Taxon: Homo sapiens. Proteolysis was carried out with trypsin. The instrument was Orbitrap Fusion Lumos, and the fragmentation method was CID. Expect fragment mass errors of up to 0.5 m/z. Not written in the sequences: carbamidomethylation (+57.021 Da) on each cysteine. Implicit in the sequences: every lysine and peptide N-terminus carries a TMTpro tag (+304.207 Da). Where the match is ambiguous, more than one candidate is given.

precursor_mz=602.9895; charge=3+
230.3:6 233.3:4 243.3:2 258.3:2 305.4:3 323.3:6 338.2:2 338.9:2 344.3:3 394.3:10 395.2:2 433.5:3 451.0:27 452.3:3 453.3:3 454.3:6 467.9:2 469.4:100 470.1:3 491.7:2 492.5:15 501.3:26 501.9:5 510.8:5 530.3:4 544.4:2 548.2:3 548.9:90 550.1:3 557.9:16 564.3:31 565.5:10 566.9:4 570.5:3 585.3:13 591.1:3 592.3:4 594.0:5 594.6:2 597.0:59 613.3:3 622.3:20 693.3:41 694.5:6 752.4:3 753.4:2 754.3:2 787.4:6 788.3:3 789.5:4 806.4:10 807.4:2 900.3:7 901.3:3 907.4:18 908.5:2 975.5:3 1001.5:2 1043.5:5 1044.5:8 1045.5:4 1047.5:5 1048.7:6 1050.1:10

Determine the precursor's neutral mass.
1805.947 Da = 3 × (m/z − 1.00728).

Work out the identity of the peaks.
  564.3 y4
  693.3 y5
  806.4 y6
  907.4 y7
  454.3 y7(2+)
  510.8 y8(2+)
  530.3 b2
  787.4 b4
  394.3 b4(2+)
  451.0 b5(2+)
  1001.5 b6
  501.3 b6(2+)
  557.9 b7(2+)
  622.3 b8(2+)
  752.4 b10(2+)
  492.5 b6-H2O(2+)
  548.9 b7-H2O(2+)
  597.0 p-H2O(3+)
  694.5 y5 isotope
  788.3 b4 isotope
  807.4 y6 isotope
  908.5 y7 isotope

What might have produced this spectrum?
PQEQLTLEPYER (99%)

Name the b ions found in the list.
b2, b4, b5, b6, b7, b8 and b10.

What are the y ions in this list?
y4, y5, y6, y7 and y8.